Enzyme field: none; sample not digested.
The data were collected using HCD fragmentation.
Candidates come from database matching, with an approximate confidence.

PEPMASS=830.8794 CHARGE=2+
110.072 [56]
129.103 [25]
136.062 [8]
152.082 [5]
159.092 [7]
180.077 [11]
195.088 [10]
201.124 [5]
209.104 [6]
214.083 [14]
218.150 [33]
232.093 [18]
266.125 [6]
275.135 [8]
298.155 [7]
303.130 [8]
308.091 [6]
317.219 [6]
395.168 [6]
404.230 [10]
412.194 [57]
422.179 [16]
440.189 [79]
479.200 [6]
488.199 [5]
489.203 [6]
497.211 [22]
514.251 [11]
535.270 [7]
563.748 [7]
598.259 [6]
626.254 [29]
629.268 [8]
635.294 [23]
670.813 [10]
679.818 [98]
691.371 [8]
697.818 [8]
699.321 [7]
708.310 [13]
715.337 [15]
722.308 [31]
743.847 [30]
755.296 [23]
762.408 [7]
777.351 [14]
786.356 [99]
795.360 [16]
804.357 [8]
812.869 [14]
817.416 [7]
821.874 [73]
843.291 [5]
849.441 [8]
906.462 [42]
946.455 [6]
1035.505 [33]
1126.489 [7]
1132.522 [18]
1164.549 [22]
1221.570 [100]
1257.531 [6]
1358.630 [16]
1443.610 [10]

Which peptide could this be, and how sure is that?
SSGAHGEEGSARMWKA
Conf.: very strong, 99%

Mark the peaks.
  110.07 Imm-H
  159.09 Imm-W
  195.09 internal HG
  201.12 y2-NH3
  209.10 internal AH
  214.08 b3-H2O
  218.15 y2
  232.09 b3
  266.13 internal GAH
  275.14 a4
  303.13 b4
  395.17 internal AHGE
  404.23 y3
  412.19 a5
  422.18 b5-H2O
  440.19 b5
  479.20 b6-H2O
  497.21 b6
  535.27 y4
  563.75 b12^2+
  598.26 a7
  626.25 b7
  629.27 b13^2+
  670.81 y12-H2O^2+
  679.82 y12^2+
  691.37 y5
  715.34 y13^2+
  722.31 b14^2+
  743.85 y14^2+
  755.30 b8
  762.41 y6
  777.35 b15-H2O^2+
  786.36 b15^2+
  821.87 precursor-H2O^2+
  849.44 y7
  906.46 y8
  1035.51 y9
  1126.49 b12
  1164.55 y10
  1221.57 y11
  1257.53 b13
  1358.63 y12
  1443.61 b14

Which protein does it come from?
Cytochrome c oxidase subunit 6A1, mitochondrial (Cox6a1, P43024), residues 27 to 42.

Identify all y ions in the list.
y2, y3, y4, y5, y6, y7, y8, y9, y10, y11, y12, y13 and y14.

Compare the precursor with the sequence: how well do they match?
With a calculated m/z of 830.8785, the error comes to +1.1 ppm.

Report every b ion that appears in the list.
b3, b4, b5, b6, b7, b8, b12, b13, b14 and b15.